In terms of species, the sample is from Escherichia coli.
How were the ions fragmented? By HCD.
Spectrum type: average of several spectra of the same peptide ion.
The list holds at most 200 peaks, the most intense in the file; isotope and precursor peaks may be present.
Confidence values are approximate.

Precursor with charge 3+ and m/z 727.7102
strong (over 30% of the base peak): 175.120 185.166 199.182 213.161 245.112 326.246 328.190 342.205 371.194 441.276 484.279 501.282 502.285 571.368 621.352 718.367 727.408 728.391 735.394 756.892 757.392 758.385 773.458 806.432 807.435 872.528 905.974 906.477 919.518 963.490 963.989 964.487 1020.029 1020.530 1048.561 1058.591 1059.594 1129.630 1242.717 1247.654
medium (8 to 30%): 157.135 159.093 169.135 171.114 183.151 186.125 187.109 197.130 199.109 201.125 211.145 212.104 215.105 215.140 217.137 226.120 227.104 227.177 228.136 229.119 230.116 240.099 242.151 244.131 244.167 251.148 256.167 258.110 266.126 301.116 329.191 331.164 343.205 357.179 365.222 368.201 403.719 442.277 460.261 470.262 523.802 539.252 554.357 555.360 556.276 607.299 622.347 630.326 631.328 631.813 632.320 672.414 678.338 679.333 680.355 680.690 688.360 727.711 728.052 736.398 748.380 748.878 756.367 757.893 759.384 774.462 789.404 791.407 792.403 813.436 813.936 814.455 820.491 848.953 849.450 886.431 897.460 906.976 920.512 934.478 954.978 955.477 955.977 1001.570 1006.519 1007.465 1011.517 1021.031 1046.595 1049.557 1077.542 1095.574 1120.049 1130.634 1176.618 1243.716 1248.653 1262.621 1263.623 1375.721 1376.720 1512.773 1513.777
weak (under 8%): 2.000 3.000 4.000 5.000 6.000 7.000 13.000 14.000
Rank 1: AAIDNAIHQAQELANGFNRK
Match confidence: confident, 99%
Mods: none
Bond coverage: 13 of 19
Residues the ladder does not order: H8-Q9, G16-K20
Peak assignments: 256.167 = b3, 301.116 = internal DNA, 343.205 = a4, 368.201 = y6++, 371.194 = b4, 460.261 = y8++, 539.252 = b6-NH3, 556.276 = b6, 621.352 = y5, 622.347 = y5 M+1, 631.813 = b12++, 632.320 = b12++ M+1, 680.355 = y18+++, 680.690 = y18+++ M+1, 688.360 = b13++, 718.367 = y6-NH3, 727.711 = precursor+++, 728.052 = precursor+++ M+1, 735.394 = y6, 736.398 = y6 M+1, 748.380 = y13-NH3++, 748.878 = y13-NH3++ M+1, 756.892 = y13++, 757.392 = y13++ M+1, 757.893 = y13++ M+2, 758.385 = y13++ M+3, 813.436 = y14++, 813.936 = y14++ M+1, 848.953 = y15++, 849.450 = y15++ M+1, 897.460 = y16-NH3++, 905.974 = y16++, 906.477 = a9, 919.518 = y8, 920.512 = y8 M+1, 934.478 = b9, 954.978 = y17-NH3++, 955.477 = y17-NH3++ M+1, 955.977 = y17-NH3++ M+2, 963.490 = y17++, 963.989 = y17++ M+1, 964.487 = y17++ M+2, 1011.517 = y18-NH3++, 1020.029 = y18++, 1020.530 = y18++ M+1, 1021.031 = y18++ M+2, 1048.561 = y9, 1049.557 = y9 M+1, 1176.618 = y10, 1247.654 = y11, 1248.653 = y11 M+1, 1262.621 = b12, 1263.623 = b12 M+1, 1512.773 = y13, 1513.777 = y13 M+1